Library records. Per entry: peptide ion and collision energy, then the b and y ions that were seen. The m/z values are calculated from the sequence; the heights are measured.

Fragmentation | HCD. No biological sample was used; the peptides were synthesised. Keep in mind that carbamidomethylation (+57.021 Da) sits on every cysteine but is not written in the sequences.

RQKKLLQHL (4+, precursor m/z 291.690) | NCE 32
- 132.102 : 29 = y1
- 269.161 : 100 = y2
- 271.182 : 34 = b4++
- 285.167 : 69 = b2
- 327.724 : 36 = b5++
- 384.266 : 11 = b6++
- 397.219 : 14 = y3
- 413.262 : 71 = b3
- 510.303 : 10 = y4
- 541.357 : 48 = b4
- 654.441 : 12 = b5

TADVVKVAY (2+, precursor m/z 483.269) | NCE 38
- 173.092 : 100 = b2
- 182.081 : 68 = y1
- 253.118 : 16 = y2
- 288.119 : 80 = b3
- 352.187 : 6 = y3
- 357.213 : 4 = b7++
- 387.187 : 19 = b4
- 480.282 : 45 = y4
- 486.256 : 7 = b5
- 579.350 : 25 = y5
- 678.419 : 5 = y6
- 713.419 : 6 = b7
- 784.456 : 2 = b8
- 793.445 : 6 = y7

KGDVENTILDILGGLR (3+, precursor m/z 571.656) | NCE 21
- 175.119 : 3 = y1
- 258.169 : 4 = y5++
- 345.224 : 14 = y3
- 372.680 : 11 = b7++
- 402.246 : 100 = y4
- 428.766 : 11 = y8++
- 429.222 : 21 = b8++
- 485.764 : 12 = b9++
- 515.330 : 54 = y5
- 543.277 : 36 = b10++
- 599.819 : 30 = b11++
- 628.414 : 8 = y6
- 656.361 : 14 = b12++
- 684.872 : 7 = b13++
- 743.441 : 40 = y7
- 856.525 : 45 = y8
- 857.436 : 23 = b8
- 970.520 : 6 = b9
- 1085.547 : 36 = b10
- 1198.631 : 18 = b11

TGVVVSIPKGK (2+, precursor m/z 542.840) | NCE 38
- 147.113 : 1 = y1
- 159.076 : 22 = b2
- 204.134 : 13 = y2
- 258.145 : 57 = b3
- 271.687 : 1 = y5++
- 315.203 : 1 = y6++
- 332.229 : 6 = y3
- 357.213 : 13 = b4
- 364.737 : 1 = y7++
- 414.271 : 1 = y8++
- 429.282 : 100 = y4
- 456.282 : 1 = b5
- 463.805 : 1 = y9++
- 492.316 : 1 = y10++
- 542.366 : 6 = y5
- 629.398 : 19 = y6
- 728.466 : 20 = y7
- 827.535 : 12 = y8
- 926.603 : 1 = y9
- 983.625 : 1 = y10

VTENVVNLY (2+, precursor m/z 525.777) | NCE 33
- 182.081 : 100 = y1
- 201.123 : 13 = b2
- 295.165 : 26 = y2
- 409.208 : 5 = y3
- 444.209 : 54 = b4
- 543.277 : 43 = b5
- 642.346 : 12 = b6
- 756.389 : 21 = b7
- 869.473 : 12 = b8

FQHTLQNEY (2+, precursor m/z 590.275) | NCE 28
- 182.081 : 100 = y1
- 276.134 : 11 = b2
- 311.124 : 17 = y2
- 378.195 : 11 = b6++
- 413.193 : 38 = b3
- 425.167 : 15 = y3
- 435.217 : 39 = b7++
- 499.738 : 58 = b8++
- 514.241 : 30 = b4
- 627.325 : 40 = b5
- 755.383 : 95 = b6
- 869.426 : 90 = b7
- 998.469 : 81 = b8

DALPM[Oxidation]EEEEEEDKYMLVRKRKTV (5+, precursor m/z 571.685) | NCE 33
- 118.086 : 100 = y1
- 187.071 : 75 = b2
- 211.147 : 17 = y5+++
- 219.134 : 24 = y2
- 300.155 : 46 = b3
- 397.208 : 46 = b4
- 474.631 : 27 = y11+++
- 500.343 : 16 = y8++
- 512.973 : 27 = y12+++
- 565.863 : 26 = y9++
- 599.001 : 33 = y14+++
- 642.016 : 30 = y15+++
- 647.395 : 89 = y10++
- 685.030 : 61 = y16+++
- 711.442 : 71 = y11++
- 768.956 : 62 = y12++
- 833.477 : 50 = y13++
- 897.998 : 28 = y14++
- 962.520 : 14 = y15++
- 1027.041 : 24 = y16++

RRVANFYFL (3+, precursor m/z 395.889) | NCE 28
- 132.102 : 45 = y1
- 279.170 : 8 = y2
- 299.183 : 19 = b5++
- 372.717 : 62 = b6++
- 454.248 : 100 = b7++
- 527.783 : 26 = b8++
- 744.426 : 10 = b6
- 907.490 : 9 = b7

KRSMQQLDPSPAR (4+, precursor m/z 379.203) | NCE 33
- 172.108 : 14 = y3++
- 175.119 : 56 = y1
- 211.116 : 1 = b5+++
- 246.156 : 13 = y2
- 252.142 : 1 = b4++
- 264.150 : 4 = y5++
- 285.203 : 1 = b2
- 316.171 : 6 = b5++
- 343.209 : 100 = y3
- 372.235 : 1 = b3
- 380.200 : 17 = b6++
- 391.201 : 1 = b10+++
- 430.241 : 11 = y4
- 436.742 : 10 = b7++
- 447.231 : 2 = b12+++
- 494.256 : 56 = b8++
- 503.276 : 5 = b4
- 527.294 : 10 = y5
- 542.782 : 2 = b9++
- 615.301 : 2 = y11++
- 631.334 : 7 = b5
- 759.393 : 5 = b6
- 872.477 : 1 = b7
- 987.504 : 2 = b8